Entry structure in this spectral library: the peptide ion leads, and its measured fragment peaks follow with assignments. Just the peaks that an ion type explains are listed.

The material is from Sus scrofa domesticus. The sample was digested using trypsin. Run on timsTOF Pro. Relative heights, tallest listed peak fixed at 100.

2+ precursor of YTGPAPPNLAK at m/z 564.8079
218.15	1	y2
237.12	1	a2
265.12	3	b2
304.13	5	b3-H2O
309.15	3	internal PPN
320.19	2	y6++
323.17	2	internal GPAP
380.20	3	internal APPN
404.24	9	y8++
422.24	5	internal PPNL
432.75	6	y9++
445.28	1	y4
462.24	2	a5
474.27	2	y10-H2O++
490.24	1	b5
542.33	13	y5
555.80	4	parent-H2O++
639.38	100	y6
710.42	19	y7
807.47	17	y8
864.50	57	y9
911.46	2	b9
965.54	11	y10
Certainty: near certain

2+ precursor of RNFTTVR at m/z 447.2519
254.13	3	b2-NH3
302.17	3	internal TTV
375.24	15	y3
390.23	9	a3
438.25	14	parent-H2O++
438.74	14	parent-NH3++
476.28	40	y4
491.27	10	a4
519.27	34	b4
623.35	100	y5
719.38	28	b6
737.39	19	y6
Certainty: very likely